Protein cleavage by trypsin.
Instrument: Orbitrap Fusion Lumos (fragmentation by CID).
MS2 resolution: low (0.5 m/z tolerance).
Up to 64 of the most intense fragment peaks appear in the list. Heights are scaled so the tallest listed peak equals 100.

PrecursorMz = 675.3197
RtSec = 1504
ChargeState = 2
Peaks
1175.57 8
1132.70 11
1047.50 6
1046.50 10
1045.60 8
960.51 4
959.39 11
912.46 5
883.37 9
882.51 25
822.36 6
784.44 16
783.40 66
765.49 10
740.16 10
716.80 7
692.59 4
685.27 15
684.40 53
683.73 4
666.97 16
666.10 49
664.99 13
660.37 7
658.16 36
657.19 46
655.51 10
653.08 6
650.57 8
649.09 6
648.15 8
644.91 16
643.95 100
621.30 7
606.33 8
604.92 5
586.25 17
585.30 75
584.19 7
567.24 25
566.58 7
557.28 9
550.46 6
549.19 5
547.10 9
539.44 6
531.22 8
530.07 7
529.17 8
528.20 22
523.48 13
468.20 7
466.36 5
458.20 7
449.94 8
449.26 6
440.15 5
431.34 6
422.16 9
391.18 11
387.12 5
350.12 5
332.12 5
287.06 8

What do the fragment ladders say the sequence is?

Precursor m/z 675.3197 at 2+ works out to 1348.625 Da neutral mass.

The y ladder begins at 19.018 (water plus a proton) and is read from the C-terminus:
y(n) 391.18: +372.16 = a gap consistent with W + W
y(n) 528.20: +137.02 = H
y(n) 585.30: +57.10 = G
y(n) 684.40: +99.10 = V
y(n) 783.40: +99.00 = V
y(n) 882.51: +99.11 = V
y(n) 1045.60: +163.09 = Y
y(n) 1132.70: +87.10 = S
Delta mass, final y ion to intact peptide (MH+): 216.93 = a gap (could be C(+57.02) + G, in either order)

Start at 1.007 (a proton) and follow the b series from the N-terminus:
b(n) 468.20: +467.19 = residues not identified by this step
b(n) 567.24: +99.04 = V
b(n) 822.36: +255.12 = a gap (could be R + V, in either order)
b(n) 959.39: +137.03 = H
b(n) 1046.50: +87.11 = S
b(n) 1175.57: +129.07 = E
From the final b ion to the whole peptide (MH+ minus water): 156.05 = R

From these steps alone: [gap 216.93]SYVVVGHSER.

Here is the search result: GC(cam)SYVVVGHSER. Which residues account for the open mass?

216.93: GC(cam), 217.052 by calculation
The peptide's calculated mass is 1348.619 Da.

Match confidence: 99%
Assigned peaks:
| m/z | ion |
|---|---|
| 287.06 | b3-H2O+ |
| 391.18 | y3+ |
| 440.15 | a4+ |
| 468.20 | b4+ |
| 523.48 | y9++ |
| 528.20 | y4+ |
| 529.17 | y4+ iso1 |
| 549.19 | b5-H2O+ |
| 567.24 | b5+ |
| 585.30 | y5+ |
| 586.25 | y5+ iso1 |
| 666.10 | precursor-H2O++ |
| 684.40 | y6+ |
| 685.27 | y6+ iso1 |
| 765.49 | b7+ or y7-H2O+ |
| 783.40 | y7+ |
| 784.44 | y7+ iso1 |
| 822.36 | b8+ |
| 882.51 | y8+ |
| 883.37 | y8+ iso1 |
| 959.39 | b9+ |
| 960.51 | b9+ iso1 |
| 1045.60 | y9+ |
| 1046.50 | b10+ |
| 1047.50 | b10+ iso1 |
| 1132.70 | y10+ |
| 1175.57 | b11+ |